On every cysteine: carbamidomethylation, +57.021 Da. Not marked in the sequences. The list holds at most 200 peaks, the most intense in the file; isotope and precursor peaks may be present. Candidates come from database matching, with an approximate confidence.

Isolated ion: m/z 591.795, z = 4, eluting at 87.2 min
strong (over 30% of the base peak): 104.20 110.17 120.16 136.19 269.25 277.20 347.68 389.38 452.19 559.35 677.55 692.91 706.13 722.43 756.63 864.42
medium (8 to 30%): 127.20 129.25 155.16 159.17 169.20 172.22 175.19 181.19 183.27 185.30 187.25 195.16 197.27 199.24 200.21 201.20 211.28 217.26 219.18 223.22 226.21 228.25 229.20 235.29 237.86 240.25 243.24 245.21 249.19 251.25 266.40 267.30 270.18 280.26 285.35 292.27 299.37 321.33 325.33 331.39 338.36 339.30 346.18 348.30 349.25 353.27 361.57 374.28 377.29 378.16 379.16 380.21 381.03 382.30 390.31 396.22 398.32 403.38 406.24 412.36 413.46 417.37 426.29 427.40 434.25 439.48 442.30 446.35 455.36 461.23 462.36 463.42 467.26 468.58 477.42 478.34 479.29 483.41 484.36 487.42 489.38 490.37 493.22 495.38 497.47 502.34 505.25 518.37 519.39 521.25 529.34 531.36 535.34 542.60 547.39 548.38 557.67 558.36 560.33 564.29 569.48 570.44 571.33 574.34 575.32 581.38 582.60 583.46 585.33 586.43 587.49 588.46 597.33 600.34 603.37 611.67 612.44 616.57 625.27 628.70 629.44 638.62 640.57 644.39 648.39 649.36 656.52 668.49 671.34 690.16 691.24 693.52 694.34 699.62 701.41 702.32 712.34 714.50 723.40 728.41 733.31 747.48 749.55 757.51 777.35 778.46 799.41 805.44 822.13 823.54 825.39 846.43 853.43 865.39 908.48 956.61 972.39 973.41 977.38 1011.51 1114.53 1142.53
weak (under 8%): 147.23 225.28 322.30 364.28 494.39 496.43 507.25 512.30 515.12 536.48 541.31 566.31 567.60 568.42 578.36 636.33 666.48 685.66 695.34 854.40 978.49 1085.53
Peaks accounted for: {"269.25": "y2+ +HL", "382.30": "y3+ +I", "529.34": "y4+ +F", "586.43": "y5+ +G", "701.41": "y6+ +D", "864.42": "y7+ +Y", "1114.53": "y9+ +HI", "677.55": "y12++ +PAA", "452.19": "y12+++", "706.13": "y13++ +G", "756.63": "y14++ +T", "822.13": "y15++ +M", "155.16": "b2+ +GP", "349.25": "b4+ +GH", "446.35": "b5+ +P", "559.35": "b6+ +L", "722.43": "b7+ +Y", "853.43": "b8+ +M", "1011.51": "b10+ +TG", "251.25": "y2-H2O+", "364.28": "y3-H2O+", "541.31": "b6-H2O+", "127.20": "a2+", "104.20": "Imm-M", "110.17": "Imm-H", "120.16": "Imm-F", "136.19": "Imm-Y", "560.33": "b6+ iso1", "723.40": "b7+ iso1", "854.40": "b8+ iso1", "865.39": "y7+ iso1"}
Proposed sequence: GPGHPLYMTGPAAHIYDGFIHL
P(correct): 0.99
Not ruled out: none
Molecular formula: C111H158N28O28S; Intensity explained: 32%; Bonds covered: 15 of 21; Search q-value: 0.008; Precursor neutral mass: 2363.151 Da

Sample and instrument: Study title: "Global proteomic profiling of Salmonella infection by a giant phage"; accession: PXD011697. Taxonomy: Salmonella phage SPN3US. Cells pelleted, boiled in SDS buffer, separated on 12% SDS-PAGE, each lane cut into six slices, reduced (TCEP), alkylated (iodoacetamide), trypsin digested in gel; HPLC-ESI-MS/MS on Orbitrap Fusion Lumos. Conditions of this sample: material: cells; medium: M9CA medium with glucose. Digestion of the proteins employed trypsin. Instrument for these spectra: Orbitrap Fusion Lumos. MS2 resolution: low (0.5 m/z tolerance).